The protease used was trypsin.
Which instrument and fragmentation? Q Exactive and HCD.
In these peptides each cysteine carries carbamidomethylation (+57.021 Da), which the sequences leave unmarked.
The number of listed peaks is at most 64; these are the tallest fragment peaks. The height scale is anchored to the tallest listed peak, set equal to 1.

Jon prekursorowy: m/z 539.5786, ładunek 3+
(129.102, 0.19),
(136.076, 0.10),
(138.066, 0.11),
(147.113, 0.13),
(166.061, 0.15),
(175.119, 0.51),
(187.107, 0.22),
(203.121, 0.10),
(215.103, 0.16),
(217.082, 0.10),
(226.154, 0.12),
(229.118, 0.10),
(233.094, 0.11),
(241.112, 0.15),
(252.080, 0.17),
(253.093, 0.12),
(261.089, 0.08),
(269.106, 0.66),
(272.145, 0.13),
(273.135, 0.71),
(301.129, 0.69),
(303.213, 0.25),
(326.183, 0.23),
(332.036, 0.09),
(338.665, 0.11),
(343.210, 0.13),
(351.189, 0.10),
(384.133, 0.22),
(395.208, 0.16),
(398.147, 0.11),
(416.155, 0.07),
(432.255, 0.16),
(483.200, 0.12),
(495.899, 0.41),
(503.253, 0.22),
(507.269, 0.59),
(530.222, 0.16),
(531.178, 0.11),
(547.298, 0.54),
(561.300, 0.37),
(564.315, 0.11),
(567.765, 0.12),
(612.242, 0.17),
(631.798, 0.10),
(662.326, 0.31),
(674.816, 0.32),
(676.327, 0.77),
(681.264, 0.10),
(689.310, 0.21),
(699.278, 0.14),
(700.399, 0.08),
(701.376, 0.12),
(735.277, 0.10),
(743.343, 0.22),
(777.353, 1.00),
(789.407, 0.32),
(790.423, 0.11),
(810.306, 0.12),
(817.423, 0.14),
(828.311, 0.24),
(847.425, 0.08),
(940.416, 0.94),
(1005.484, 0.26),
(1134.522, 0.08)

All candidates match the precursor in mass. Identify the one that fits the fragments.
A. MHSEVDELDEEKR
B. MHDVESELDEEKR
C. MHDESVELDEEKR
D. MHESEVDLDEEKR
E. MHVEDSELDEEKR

B

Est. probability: 0.99
Annotated peaks: 175.119 [y1]; 241.112 [a2]; 269.106 [b2]; 272.145 [y4-H2O^2+]; 303.213 [y2]; 338.665 [y5^2+]; 384.133 [b3]; 395.208 [y6^2+]; 432.255 [y3]; 483.200 [b4]; 495.899 [y12^3+]; 503.253 [y8^2+]; 561.300 [y4]; 567.765 [y9^2+]; 612.242 [b5]; 674.816 [y11^2+]; 676.327 [y5]; 681.264 [b6-H2O]; 699.278 [b6]; 743.343 [y12^2+]; 789.407 [y6]; 810.306 [b7-H2O]; 828.311 [b7]; 1005.484 [y8]; 1134.522 [y9]
Apparently also in the isolation window: HYDDGFPAR, 2+, precursor 539.24. Ions: 301.129 [b2]; 343.210 [y3]; 416.155 [b3]; 547.298 [y5]; 662.326 [y6]; 735.277 [b6]; 777.353 [y7]; 940.416 [y8]